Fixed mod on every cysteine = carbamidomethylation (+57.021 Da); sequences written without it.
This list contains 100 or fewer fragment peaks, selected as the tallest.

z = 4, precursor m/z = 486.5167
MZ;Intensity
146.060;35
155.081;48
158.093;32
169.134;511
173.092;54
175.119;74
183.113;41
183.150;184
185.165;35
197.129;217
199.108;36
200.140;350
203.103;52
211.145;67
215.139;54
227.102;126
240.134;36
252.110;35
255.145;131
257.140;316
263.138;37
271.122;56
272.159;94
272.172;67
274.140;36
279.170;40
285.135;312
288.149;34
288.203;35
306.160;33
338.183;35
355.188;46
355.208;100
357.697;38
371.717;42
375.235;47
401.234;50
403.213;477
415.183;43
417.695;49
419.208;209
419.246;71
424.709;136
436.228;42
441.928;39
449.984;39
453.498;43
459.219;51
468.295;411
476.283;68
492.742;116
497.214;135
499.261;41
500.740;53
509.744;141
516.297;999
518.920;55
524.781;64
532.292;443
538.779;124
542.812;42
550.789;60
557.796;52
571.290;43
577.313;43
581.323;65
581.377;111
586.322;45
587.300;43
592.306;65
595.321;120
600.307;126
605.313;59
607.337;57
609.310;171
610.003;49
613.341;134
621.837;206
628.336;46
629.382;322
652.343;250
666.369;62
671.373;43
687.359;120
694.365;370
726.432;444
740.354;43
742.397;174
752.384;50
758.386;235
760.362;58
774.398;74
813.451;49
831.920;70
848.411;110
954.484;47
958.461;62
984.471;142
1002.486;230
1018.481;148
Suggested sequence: AKPVSQM[Oxidation]RMATPLLMRP [tentative]; else AKPVSQMRM[Oxidation]ATPLLMRP [doubtful]
Protein: H-2 class II histocompatibility antigen gamma chain (Cd74, P04441)
Protein positions: 84-100
Observed mass: 1942.038 Da
Fragment assignments (top candidate): 183.113 [b2-NH3], 200.140 [b2], 255.145 [y2-NH3], 272.172 [y2], 355.208 [y6-NH3++], 401.234 [internal LMR], 403.213 [y3], 516.297 [y4], 600.307 [b11-H2O++], 609.310 [b11++], 610.003 [b16+++], 629.382 [y5], 726.432 [y6], 742.397 [y13-CH4SO++], 758.386 [b7], 774.398 [y13++]

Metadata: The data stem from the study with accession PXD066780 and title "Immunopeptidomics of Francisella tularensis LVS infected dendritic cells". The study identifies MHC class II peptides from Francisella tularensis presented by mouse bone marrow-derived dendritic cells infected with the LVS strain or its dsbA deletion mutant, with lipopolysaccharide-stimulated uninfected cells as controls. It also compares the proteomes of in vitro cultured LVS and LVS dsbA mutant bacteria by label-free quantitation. Was there a digestion step? No, the peptides were measured without protease treatment. Acquisition was done on Q Exactive.